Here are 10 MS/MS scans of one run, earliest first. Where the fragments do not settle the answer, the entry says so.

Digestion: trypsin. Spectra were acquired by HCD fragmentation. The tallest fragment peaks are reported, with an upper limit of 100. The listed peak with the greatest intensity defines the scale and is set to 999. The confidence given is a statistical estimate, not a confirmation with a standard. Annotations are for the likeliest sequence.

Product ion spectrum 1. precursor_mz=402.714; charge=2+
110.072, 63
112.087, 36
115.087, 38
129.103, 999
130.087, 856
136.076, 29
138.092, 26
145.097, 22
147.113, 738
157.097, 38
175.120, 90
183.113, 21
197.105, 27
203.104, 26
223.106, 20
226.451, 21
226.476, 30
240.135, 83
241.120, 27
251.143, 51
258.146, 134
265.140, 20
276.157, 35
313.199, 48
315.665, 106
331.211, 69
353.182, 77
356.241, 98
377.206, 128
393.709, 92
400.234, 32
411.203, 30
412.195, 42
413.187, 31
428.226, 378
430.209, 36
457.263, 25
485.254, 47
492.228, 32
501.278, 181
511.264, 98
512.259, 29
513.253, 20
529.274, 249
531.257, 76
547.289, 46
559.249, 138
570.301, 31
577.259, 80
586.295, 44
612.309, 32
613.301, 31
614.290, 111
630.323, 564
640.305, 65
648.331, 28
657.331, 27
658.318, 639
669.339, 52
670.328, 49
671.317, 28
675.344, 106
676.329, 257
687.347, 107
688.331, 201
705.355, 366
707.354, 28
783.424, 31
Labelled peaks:
147.113 y1
276.157 y2
377.206 y3
492.228 y4
648.331 y5
705.355 y6
353.182 y6++
157.097 b2
313.199 b3
428.226 b4
529.274 b5
265.140 b5++
658.318 b6
130.087 y1-NH3
258.146 y2-H2O
630.323 y5-H2O
315.665 y5-H2O++
687.347 y6-H2O
688.331 y6-NH3
411.203 b4-NH3
511.264 b5-H2O
640.305 b6-H2O
129.103 a2
400.234 a4
501.278 a5
393.709 parent-H2O++
430.209 GRDT internal
112.087 immonium R-NH3
Call: VGRDTEK 99%
Elemental formula: C32H57N11O13
Monoisotopic mass: 803.4137 Da
Measured neutral mass: 803.413 Da
Residues the ladder does not order: none

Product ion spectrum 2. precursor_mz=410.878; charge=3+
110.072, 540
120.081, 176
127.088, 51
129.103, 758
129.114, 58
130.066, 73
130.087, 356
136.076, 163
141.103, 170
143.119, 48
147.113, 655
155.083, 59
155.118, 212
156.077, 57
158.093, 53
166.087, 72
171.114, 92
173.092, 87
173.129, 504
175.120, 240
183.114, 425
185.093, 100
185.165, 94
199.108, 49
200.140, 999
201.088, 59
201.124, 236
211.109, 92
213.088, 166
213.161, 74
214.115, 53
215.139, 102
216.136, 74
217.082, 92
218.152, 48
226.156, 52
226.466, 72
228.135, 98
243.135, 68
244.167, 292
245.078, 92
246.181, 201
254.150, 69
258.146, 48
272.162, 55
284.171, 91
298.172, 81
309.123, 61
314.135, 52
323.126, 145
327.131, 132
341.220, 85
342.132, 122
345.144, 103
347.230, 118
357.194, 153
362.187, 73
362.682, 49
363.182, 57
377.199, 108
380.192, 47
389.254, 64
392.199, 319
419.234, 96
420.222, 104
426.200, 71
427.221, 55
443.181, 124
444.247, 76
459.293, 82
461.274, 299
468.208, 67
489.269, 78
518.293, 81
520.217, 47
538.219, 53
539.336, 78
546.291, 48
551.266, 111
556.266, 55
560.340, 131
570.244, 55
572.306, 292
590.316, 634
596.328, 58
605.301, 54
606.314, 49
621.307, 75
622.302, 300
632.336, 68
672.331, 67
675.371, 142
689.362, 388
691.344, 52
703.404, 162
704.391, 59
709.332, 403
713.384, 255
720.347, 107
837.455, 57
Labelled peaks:
147.113 y1
244.167 y2
459.293 y4
560.340 y5
675.371 y6
377.199 y10+++
199.108 b2
314.135 b3
443.181 b4
556.266 b5
129.103 y1-H2O
130.087 y1-NH3
226.156 y2-H2O
272.162 y5-NH3++
171.114 a2
Call: TPDEIDTSKPK 90%
Elemental formula: C52H87N13O21
Monoisotopic mass: 1229.6139 Da
Measured neutral mass: 1229.612 Da
Residues the ladder does not order: S8-K9

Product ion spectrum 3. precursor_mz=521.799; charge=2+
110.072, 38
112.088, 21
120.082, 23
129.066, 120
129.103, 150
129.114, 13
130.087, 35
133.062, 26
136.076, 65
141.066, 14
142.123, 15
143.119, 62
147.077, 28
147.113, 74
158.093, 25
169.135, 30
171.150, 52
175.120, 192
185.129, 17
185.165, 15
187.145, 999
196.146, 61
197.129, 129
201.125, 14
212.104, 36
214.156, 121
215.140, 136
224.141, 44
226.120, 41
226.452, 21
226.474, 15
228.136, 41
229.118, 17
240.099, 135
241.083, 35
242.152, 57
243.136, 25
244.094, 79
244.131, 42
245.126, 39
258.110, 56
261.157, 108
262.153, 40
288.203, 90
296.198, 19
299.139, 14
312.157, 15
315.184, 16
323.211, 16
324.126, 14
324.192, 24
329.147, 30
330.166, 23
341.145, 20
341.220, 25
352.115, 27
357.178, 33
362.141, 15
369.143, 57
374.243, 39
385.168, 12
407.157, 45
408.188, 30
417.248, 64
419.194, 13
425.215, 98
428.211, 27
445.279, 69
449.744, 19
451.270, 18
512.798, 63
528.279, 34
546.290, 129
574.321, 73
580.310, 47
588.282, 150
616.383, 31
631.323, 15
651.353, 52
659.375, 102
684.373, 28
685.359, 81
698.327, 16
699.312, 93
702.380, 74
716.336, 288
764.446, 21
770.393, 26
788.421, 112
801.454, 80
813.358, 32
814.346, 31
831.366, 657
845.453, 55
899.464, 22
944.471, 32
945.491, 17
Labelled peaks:
147.113 y1
261.157 y2
374.243 y3
445.279 y4
574.321 y5
702.380 y6
801.454 y7
242.152 b2
341.220 b3
129.103 y1-H2O
130.087 y1-NH3
244.131 y2-NH3
684.373 y6-H2O
685.359 y6-NH3
224.141 b2-H2O
323.211 b3-H2O
324.192 b3-NH3
451.270 b4-H2O
580.310 b5-H2O
651.353 b6-H2O
764.446 b7-H2O
214.156 a2
512.798 parent-H2O++
Call: QLVQEALNK 99%
Elemental formula: C45H79N13O15
Monoisotopic mass: 1041.5819 Da
Measured neutral mass: 1041.583 Da
Residues the ladder does not order: Q1-L2

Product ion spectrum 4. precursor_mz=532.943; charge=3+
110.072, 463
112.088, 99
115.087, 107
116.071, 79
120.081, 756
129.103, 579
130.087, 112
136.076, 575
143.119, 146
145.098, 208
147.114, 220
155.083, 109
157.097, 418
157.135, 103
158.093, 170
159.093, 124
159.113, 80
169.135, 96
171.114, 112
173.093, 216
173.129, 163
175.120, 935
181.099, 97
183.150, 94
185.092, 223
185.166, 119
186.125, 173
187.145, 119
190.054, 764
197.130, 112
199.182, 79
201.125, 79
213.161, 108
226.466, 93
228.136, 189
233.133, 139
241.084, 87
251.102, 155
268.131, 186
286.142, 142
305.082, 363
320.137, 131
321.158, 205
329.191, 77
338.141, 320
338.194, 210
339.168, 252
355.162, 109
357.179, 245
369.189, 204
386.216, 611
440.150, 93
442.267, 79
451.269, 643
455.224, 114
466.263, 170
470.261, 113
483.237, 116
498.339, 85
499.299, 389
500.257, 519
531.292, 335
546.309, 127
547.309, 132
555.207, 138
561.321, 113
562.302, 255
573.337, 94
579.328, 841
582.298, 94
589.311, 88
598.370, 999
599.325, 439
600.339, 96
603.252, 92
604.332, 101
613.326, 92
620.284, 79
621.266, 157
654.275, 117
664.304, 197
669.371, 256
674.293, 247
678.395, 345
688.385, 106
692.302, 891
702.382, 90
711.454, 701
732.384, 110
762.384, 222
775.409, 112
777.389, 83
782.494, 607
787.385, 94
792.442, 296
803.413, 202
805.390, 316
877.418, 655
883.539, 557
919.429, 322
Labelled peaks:
175.120 y1
451.269 y3
579.328 y4
678.395 y5
792.442 y6
621.266 b6
692.302 b7
805.390 b8
919.429 b9
158.093 y1-NH3
321.158 y2-NH3
561.321 y4-H2O
562.302 y4-NH3
775.409 y6-NH3
320.137 b3-H2O
603.252 b6-H2O
674.293 b7-H2O
787.385 b8-H2O
173.093 a2
664.304 a7
777.389 a8
355.162 PEGA internal
110.072 immonium H
112.088 immonium R-NH3
136.076 immonium Y
Call: EAHPEGAINVQIYR 99%
Elemental formula: C70H109N21O22
Monoisotopic mass: 1595.8056 Da
Measured neutral mass: 1595.807 Da
Residues the ladder does not order: E1-G6, I12-Y13

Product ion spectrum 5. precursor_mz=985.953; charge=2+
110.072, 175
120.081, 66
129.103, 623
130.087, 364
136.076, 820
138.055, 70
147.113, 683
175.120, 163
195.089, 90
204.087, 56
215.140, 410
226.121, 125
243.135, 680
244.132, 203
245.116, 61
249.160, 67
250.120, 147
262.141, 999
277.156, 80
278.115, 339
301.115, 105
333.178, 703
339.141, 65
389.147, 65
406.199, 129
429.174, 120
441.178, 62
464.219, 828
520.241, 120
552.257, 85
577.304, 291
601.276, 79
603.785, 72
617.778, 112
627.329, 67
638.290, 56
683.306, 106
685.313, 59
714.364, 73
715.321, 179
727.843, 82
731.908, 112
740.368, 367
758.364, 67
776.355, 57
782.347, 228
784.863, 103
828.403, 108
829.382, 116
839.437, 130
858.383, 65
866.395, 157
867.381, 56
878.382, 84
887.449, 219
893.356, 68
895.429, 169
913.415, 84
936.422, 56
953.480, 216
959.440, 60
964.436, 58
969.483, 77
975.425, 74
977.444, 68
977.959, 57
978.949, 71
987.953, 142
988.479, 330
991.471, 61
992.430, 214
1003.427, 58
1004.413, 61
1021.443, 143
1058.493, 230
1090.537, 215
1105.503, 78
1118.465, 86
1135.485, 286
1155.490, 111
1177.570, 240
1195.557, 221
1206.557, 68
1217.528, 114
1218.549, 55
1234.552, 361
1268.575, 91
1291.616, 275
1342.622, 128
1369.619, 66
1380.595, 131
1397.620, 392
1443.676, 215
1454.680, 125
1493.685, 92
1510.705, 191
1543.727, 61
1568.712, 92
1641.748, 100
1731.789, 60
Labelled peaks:
175.120 y1
782.347 y7
895.429 y8
1058.493 y9
1195.557 y10
1342.622 y11
1443.676 y12
301.115 b3
429.174 b4
776.355 b7
913.415 b8
977.444 parent-NH3++
110.072 immonium H
120.081 immonium F
136.076 immonium Y
Call: DGQQVTFHYIGYNESGR 99%
Elemental formula: C86H123N25O29
Monoisotopic mass: 1969.8919 Da
Measured neutral mass: 1969.891 Da
Residues the ladder does not order: D1-Q3, G11-G16

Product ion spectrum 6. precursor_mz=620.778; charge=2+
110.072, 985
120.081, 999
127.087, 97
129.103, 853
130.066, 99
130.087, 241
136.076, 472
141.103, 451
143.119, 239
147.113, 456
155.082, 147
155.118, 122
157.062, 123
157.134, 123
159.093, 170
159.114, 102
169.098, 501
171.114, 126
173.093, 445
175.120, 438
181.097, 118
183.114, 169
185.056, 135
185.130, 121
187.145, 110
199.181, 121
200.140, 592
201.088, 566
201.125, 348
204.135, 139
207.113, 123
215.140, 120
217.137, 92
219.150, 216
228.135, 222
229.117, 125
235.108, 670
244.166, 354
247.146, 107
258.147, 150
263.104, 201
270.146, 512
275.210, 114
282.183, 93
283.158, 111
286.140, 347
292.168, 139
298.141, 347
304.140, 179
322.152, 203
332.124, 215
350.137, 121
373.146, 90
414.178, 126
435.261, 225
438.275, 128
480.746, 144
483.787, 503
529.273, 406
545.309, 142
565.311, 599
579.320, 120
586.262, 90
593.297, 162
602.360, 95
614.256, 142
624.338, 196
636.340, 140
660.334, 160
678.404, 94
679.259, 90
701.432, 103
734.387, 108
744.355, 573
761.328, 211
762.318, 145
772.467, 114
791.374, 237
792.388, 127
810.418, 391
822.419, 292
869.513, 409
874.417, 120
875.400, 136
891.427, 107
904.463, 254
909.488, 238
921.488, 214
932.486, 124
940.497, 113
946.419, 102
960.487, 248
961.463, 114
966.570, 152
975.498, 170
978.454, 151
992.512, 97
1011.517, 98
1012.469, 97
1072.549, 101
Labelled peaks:
147.113 y1
744.355 y6
891.427 y7
978.454 y8
263.104 b2
350.137 b3
129.103 y1-H2O
130.087 y1-NH3
258.147 y2-H2O
332.124 b3-H2O
235.108 a2
120.081 immonium F
Call: DFSFPNQEEK 90%
Elemental formula: C55H77N13O20
Monoisotopic mass: 1239.5408 Da
Measured neutral mass: 1239.541 Da
Residues the ladder does not order: D1-F2, P5-E9

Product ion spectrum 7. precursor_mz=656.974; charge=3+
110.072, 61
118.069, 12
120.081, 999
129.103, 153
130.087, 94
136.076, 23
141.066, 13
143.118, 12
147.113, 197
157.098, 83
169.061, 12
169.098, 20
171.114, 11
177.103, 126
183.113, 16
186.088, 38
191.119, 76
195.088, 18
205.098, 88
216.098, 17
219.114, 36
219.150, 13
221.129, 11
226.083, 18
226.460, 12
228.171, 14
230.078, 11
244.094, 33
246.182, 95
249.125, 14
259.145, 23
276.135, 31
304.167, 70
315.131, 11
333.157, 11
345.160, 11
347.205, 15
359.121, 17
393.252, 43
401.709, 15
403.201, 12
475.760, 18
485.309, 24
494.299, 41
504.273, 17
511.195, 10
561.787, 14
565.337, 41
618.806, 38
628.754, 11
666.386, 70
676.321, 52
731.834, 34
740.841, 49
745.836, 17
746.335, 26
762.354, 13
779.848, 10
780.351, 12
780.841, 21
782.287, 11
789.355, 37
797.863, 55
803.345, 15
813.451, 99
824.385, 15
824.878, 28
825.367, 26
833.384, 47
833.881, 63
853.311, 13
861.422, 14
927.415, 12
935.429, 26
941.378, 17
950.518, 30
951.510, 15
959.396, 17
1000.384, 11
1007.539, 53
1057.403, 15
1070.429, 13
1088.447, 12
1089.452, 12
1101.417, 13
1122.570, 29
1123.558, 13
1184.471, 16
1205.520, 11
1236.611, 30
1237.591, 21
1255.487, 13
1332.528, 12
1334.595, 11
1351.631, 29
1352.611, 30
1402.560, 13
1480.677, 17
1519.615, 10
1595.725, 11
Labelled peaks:
147.113 y1
246.182 y2
393.252 y3
494.299 y4
565.337 y5
666.386 y6
813.451 y7
950.518 y8
475.760 y8++
1007.539 y9
504.273 y9++
1122.570 y10
561.787 y10++
1236.611 y11
618.806 y11++
1351.631 y12
676.321 y12++
1480.677 y13
740.841 y13++
797.863 y14++
833.384 y15++
935.429 y17++
157.098 b2
304.167 b3
130.087 y1-NH3
228.171 y2-H2O
731.834 y13-H2O++
789.355 y14-NH3++
824.385 y15-H2O++
129.103 a2
177.103 GF-CO internal
186.088 AN internal
191.119 FA-CO internal
195.088 GH internal
205.098 GF internal
216.098 NE-CO internal
219.114 FA internal
221.129 FT-CO internal
226.083 NE-H2O internal
230.078 DN internal
244.094 NE internal
249.125 FT internal
276.135 GFA internal
315.131 ANE internal
333.157 FAN internal
359.121 NED internal
110.072 immonium H
120.081 immonium F
833.881 y15++ isotope
Call: VGFANEDNDGHFTATFVK 99%
Elemental formula: C88H125N23O29
Monoisotopic mass: 1967.9014 Da
Measured neutral mass: 1967.900 Da
Residues the ladder does not order: none

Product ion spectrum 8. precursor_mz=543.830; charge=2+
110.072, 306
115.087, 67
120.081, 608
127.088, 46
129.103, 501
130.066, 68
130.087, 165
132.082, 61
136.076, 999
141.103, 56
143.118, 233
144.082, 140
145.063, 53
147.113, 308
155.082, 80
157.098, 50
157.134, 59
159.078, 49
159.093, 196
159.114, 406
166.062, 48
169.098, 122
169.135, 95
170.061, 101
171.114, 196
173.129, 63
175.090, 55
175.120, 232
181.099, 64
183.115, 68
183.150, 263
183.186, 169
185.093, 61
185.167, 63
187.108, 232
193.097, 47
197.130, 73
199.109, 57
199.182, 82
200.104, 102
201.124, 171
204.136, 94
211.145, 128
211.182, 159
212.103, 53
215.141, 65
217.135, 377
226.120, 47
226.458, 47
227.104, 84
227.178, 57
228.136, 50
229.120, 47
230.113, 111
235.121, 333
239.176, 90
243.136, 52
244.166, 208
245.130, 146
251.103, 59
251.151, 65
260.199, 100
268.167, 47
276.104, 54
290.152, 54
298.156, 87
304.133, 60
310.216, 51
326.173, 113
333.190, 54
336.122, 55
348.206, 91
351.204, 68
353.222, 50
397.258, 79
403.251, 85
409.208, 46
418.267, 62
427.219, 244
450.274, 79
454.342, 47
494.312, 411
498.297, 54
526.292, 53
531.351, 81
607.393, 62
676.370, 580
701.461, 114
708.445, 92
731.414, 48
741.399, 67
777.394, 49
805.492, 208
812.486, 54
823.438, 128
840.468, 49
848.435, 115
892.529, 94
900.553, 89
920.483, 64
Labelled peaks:
147.113 y1
260.199 y2
418.267 y4
531.351 y5
701.461 y7
900.553 y9
187.108 b2
129.103 y1-H2O
130.087 y1-NH3
812.486 y8-NH3
169.098 b2-H2O
159.114 a2
Call: SVAQAVLSALK 90%
Elemental formula: C48H87N13O15
Monoisotopic mass: 1085.6445 Da
Measured neutral mass: 1085.645 Da
Residues the ladder does not order: S1-V2, A3-Q4, A5-V6, S8-A9
Looks chimeric with: WKPLTDVVDGYSPTLPHLK (4+, m/z 542.30): y3 397.258, y4 494.312, y5 607.393, y6 708.445, b6 741.399, y7 805.492, b7 840.468, y8 892.529

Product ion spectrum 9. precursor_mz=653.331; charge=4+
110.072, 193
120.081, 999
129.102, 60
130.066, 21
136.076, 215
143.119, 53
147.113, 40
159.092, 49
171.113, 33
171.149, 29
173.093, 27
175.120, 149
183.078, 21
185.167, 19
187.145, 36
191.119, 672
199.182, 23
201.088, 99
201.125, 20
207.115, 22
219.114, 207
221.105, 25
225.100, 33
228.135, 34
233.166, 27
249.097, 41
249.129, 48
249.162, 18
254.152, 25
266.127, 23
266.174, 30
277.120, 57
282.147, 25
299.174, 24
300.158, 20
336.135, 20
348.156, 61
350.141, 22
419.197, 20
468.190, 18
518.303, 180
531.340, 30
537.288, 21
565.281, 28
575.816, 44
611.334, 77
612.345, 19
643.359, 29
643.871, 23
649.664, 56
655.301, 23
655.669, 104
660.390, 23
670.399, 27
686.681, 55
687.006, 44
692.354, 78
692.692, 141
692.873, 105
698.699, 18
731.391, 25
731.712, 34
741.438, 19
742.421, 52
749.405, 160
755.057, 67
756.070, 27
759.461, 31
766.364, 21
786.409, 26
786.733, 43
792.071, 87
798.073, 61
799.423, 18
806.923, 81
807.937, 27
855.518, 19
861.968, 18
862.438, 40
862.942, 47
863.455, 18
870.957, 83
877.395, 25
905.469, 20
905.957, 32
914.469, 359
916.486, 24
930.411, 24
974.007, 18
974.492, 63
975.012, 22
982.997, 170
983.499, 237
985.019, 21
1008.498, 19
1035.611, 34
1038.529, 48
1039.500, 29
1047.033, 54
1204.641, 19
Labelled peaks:
175.120 y1
531.340 y4
266.174 y4++
660.390 y5
759.461 y6
1035.611 y8
518.303 y8++
575.816 y9++
611.334 y10++
692.873 y11++
749.405 y12++
806.923 y13++
870.957 y14++
914.469 y15++
982.997 y16++
655.669 y16+++
1047.033 y17++
755.057 y19+++
798.073 y20+++
219.114 b2
348.156 b3
419.197 b4
643.359 y5-NH3
741.438 y6-H2O
742.421 y6-NH3
855.518 y7-NH3
1204.641 y10-NH3
862.438 y14-NH3++
905.469 y15-H2O++
905.957 y15-NH3++
974.007 y16-H2O++
974.492 y16-NH3++
1038.529 y17-NH3++
766.364 b7-NH3
191.119 a2
143.119 AV-CO internal
171.113 AV internal
173.093 EA-CO internal
183.078 EA-H2O internal
201.088 EA internal
201.125 SL internal
225.100 HS internal
228.135 VQ internal
266.127 QH internal
277.120 FE internal
282.147 EAV-H2O internal
299.174 AVQ internal
300.158 EAV internal
110.072 immonium H
120.081 immonium F
136.076 immonium Y
862.942 y14-NH3++ isotope
983.499 y16++ isotope
Call: AFEAVQHSQDLYADYIVESLRR 99%
Elemental formula: C116H176N32O37
Monoisotopic mass: 2609.2874 Da
Measured neutral mass: 2609.295 Da
Residues the ladder does not order: A1-F2, Y15-I16, S19-R21

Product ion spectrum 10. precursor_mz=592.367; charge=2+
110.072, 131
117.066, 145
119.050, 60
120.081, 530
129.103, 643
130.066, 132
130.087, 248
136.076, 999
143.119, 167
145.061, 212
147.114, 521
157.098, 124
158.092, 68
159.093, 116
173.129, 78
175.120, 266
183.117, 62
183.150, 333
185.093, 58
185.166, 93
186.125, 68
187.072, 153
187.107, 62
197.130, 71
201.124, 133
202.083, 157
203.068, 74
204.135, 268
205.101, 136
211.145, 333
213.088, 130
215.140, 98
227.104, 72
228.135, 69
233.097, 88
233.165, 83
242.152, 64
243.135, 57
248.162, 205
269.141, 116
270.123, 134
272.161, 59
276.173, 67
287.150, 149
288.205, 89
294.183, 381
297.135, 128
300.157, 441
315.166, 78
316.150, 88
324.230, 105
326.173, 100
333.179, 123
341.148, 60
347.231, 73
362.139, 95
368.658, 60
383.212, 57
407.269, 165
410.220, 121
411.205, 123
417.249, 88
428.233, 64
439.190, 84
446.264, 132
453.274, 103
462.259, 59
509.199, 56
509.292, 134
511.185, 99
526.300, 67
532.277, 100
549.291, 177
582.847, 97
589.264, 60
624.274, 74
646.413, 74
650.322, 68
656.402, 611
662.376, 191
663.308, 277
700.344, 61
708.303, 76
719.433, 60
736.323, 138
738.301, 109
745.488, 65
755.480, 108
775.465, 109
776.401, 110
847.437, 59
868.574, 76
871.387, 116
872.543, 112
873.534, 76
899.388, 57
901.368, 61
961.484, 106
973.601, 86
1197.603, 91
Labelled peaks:
147.114 y1
646.413 y6
745.488 y7
973.601 y9
211.145 b2
326.173 b3
129.103 y1-H2O
130.087 y1-NH3
183.150 a2
Call: LPDLVSVVTLK 80%; LSPVRAILEGK isolated at M+1 10%
Measured neutral mass: 1182.719 Da